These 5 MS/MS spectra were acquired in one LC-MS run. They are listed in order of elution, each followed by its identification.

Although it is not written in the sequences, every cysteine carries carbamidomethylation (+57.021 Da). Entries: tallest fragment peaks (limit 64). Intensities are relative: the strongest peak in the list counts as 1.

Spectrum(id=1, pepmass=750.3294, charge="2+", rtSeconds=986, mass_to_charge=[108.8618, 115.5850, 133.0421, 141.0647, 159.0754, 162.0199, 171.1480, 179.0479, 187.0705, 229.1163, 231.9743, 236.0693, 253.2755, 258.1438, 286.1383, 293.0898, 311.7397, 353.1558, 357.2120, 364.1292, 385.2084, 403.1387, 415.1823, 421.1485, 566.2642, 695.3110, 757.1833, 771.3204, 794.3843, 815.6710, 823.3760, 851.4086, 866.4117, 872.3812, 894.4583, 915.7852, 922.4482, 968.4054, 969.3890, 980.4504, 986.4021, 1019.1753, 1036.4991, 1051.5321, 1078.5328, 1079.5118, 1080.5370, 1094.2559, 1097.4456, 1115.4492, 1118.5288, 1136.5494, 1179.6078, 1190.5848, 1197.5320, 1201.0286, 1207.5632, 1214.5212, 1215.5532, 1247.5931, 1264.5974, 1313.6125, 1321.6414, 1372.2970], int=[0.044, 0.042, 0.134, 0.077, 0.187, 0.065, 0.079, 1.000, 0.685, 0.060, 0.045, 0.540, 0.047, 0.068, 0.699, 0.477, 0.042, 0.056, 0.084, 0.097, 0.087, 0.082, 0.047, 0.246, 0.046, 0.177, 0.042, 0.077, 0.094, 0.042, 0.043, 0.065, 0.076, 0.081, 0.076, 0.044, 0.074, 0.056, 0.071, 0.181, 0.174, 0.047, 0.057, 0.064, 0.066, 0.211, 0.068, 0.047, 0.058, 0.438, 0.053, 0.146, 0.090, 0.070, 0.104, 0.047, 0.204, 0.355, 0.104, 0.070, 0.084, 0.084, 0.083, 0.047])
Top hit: GEVVENTHNVGAGGC, probability 0.99
Matched intensity: 75%
Peaks accounted for:
133.0421,immonium C(cam)
159.0754,a2
179.0479,y1
187.0705,b2
229.1163,internal EV
236.0693,y2
258.1438,a3
286.1383,b3
293.0898,y3
353.1558,internal NTH
357.2120,a4
364.1292,y4
385.2084,b4
421.1485,y5
771.3204,y8
866.4117,b8
872.3812,y9
968.4054,y10-H2O
969.3890,y10-NH3
980.4504,b9
986.4021,y10
1079.5118,b10
1097.4456,y11-H2O
1115.4492,y11
1118.5288,b11-H2O
1136.5494,b11
1207.5632,b12
1214.5212,y12
1264.5974,b13
1313.6125,y13

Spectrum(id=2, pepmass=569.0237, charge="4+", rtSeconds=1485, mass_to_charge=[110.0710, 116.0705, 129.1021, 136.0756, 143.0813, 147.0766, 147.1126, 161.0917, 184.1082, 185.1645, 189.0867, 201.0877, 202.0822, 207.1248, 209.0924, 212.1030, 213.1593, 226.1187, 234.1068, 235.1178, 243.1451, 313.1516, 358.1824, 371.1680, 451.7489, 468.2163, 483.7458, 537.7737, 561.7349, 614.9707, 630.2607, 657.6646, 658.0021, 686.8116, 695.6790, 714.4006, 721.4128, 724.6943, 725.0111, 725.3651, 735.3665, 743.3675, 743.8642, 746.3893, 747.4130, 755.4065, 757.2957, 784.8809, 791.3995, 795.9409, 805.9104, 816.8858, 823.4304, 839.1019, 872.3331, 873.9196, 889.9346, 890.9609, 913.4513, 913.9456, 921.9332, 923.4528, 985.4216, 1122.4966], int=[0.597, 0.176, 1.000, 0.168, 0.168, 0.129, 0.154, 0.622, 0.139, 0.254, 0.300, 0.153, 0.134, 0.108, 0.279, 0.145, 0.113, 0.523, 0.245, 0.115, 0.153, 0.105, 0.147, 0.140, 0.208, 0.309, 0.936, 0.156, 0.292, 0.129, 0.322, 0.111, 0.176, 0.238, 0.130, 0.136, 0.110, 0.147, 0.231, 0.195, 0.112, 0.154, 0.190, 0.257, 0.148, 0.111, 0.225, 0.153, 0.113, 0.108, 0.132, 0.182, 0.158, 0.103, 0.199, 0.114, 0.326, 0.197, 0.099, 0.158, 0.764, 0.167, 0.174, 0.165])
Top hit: TSNKPLM(ox)IIHHLDECPHSQ, probability 0.99
Matched intensity: 42%
Peaks accounted for:
110.0710,immonium H
147.0766,y1
161.0917,a2
189.0867,b2
234.1068,y2
358.1824,internal PLM(ox)
371.1680,y3
468.2163,y4
561.7349,y9++
614.9707,y15+++
630.2607,y10++
657.6646,y16+++
658.0021,y16+++ 13C
686.8116,y11++
695.6790,y17+++
721.4128,internal PLM(ox)IIH
724.6943,y18+++
757.2957,y6
823.4304,b14++
872.3331,y7
889.9346,y15-CH4SO++
921.9332,y15++
985.4216,y8

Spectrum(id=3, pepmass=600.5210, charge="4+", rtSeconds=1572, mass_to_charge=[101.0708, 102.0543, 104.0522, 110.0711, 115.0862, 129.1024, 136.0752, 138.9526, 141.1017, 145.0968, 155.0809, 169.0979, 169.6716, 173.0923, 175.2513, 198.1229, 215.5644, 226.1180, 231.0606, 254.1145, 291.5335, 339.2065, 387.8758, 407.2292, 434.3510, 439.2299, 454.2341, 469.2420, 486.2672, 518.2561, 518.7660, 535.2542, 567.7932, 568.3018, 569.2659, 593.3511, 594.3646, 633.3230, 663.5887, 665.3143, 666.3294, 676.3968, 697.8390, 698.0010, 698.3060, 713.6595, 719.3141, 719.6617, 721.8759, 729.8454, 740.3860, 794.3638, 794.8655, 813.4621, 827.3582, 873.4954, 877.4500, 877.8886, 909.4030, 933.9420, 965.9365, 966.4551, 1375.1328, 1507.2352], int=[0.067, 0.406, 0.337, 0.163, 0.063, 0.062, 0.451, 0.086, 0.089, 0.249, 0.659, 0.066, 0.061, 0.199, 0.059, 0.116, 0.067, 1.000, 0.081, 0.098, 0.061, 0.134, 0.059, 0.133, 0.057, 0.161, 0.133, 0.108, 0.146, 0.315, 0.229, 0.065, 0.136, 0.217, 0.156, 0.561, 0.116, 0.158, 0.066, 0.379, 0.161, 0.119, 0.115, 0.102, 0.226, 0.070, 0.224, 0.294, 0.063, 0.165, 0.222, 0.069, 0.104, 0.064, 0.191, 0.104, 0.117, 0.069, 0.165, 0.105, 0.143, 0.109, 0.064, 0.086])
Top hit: ATAPQLDDEEMYSAHM(ox)PAHLR, probability 0.99
Matched intensity: 63%
Peaks accounted for:
101.0708,immonium Q
102.0543,immonium E
104.0522,immonium M
110.0711,immonium H
136.0752,immonium Y
141.1017,internal AP-CO
145.0968,a2
155.0809,b2-H2O
169.0979,internal AP
173.0923,b2
226.1180,b3-H2O
231.0606,internal DD
339.2065,internal PQL
407.2292,y7-CH4SO++
439.2299,y7++
454.2341,internal PQLD
469.2420,b5
518.2561,y9++
593.3511,y5
665.3143,y11++
697.8390,y12-CH4SO++
719.3141,y18+++
729.8454,y12++
740.3860,y6
794.3638,y13++
794.8655,y13++ 13C
877.4500,y7
965.9365,y16++

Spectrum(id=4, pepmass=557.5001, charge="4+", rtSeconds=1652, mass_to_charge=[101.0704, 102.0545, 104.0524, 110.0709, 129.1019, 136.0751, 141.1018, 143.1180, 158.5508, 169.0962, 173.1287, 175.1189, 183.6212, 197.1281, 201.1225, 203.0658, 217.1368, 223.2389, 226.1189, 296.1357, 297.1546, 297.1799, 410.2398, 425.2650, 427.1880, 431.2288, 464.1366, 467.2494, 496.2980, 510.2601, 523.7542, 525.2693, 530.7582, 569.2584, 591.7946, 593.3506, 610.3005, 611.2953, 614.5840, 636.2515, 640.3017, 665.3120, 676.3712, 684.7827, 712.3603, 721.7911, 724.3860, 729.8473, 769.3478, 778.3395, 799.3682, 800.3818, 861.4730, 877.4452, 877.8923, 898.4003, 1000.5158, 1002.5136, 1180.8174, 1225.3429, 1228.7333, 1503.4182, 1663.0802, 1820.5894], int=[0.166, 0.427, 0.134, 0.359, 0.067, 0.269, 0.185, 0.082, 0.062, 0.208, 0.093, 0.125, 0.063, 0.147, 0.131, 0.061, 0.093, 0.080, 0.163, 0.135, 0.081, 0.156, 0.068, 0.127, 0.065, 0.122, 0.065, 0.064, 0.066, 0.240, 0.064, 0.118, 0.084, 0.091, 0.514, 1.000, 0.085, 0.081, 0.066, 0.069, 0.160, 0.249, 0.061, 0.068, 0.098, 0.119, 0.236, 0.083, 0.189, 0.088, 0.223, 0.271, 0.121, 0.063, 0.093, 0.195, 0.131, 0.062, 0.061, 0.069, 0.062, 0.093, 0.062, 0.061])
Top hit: APQLDDEEM(ox)YSAHMPAHLR, probability 0.99
Matched intensity: 61%
Peaks accounted for:
101.0704,immonium Q
102.0545,immonium E
104.0524,immonium M
110.0709,immonium H
136.0751,immonium Y
141.1018,a2
169.0962,b2
175.1189,y1
226.1189,internal PQ
296.1357,internal SAH
297.1546,b3
297.1799,y5++
410.2398,b4
425.2650,y3
431.2288,y7++
496.2980,y4
510.2601,y9++
525.2693,b5
569.2584,internal PQLDD
591.7946,y10++
593.3506,y5
640.3017,b6
665.3120,y11++
724.3860,y6
769.3478,b7

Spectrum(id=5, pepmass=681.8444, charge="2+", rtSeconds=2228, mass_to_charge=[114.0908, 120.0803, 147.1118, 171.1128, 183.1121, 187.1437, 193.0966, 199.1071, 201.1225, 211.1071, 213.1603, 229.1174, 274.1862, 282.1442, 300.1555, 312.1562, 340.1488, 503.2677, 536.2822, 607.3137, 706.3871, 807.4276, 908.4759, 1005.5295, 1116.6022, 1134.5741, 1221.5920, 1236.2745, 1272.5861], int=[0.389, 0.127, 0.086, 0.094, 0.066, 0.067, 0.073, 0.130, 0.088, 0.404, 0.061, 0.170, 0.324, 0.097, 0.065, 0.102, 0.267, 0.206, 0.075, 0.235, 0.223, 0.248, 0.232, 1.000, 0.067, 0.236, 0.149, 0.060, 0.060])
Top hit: (ac)-VSEPTTVAFDVR, probability 0.99
Matched intensity: 88%
Peaks accounted for:
114.0908,a1
120.0803,immonium F
171.1128,internal VA
199.1071,internal PT
201.1225,a2
211.1071,b2-H2O
229.1174,b2
274.1862,y2
282.1442,internal PTT-H2O
300.1555,internal PTT
340.1488,b3-H2O
503.2677,y9++
536.2822,y4
607.3137,y5
706.3871,y6
807.4276,y7
908.4759,y8
1005.5295,y9
1134.5741,y10
1221.5920,y11

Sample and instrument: Sample from Homo sapiens. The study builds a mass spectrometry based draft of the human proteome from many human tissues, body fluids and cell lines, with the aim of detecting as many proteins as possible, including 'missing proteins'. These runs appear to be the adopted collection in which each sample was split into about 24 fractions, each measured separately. Frag. method: HCD.